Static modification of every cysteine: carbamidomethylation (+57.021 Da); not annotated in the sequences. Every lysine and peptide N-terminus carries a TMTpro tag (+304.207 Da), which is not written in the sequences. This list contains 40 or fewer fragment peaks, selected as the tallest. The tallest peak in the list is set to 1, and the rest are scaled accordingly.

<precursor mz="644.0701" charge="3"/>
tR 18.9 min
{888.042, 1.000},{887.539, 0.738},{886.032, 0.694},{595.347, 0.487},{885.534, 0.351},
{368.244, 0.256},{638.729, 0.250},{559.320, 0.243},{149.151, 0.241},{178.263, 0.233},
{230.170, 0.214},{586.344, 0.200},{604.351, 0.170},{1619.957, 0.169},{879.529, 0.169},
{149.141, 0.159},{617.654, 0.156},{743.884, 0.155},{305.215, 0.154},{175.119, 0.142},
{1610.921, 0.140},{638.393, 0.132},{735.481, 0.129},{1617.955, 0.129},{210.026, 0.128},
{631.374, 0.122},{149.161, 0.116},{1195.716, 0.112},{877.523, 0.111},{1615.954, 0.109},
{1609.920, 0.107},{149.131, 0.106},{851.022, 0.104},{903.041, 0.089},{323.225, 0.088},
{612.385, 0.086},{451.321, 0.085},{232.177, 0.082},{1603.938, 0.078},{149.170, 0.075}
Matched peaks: 175.119 -> y1, 305.215 -> tag ion, 368.244 -> y3^2+, 638.393 -> precursor-17^3+, 638.729 -> precursor-17^3+ 13C, 735.481 -> y3, 1195.716 -> b5
Plausible peptides: {"TIKEDQKR": "highly likely"}
Mods: only the fixed ones; Calculated mass: 1929.1829 Da; Share of listed intensity explained: 14%; Backbone bonds with an ion: 2 of 7; Species: Mus musculus; Order taken from the database: T1-D5, Q6-K7

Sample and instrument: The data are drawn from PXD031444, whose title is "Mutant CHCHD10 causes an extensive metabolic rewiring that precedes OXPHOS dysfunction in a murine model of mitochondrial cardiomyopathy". Sampled organism(s): Mus musculus. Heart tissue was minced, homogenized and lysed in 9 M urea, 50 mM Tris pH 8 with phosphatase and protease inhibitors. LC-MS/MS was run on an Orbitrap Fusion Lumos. Conditions of this sample: material: heart. Protease for the digest: trypsin. The mass spectrometer used was Orbitrap Fusion Lumos, with HCD as the fragmentation method.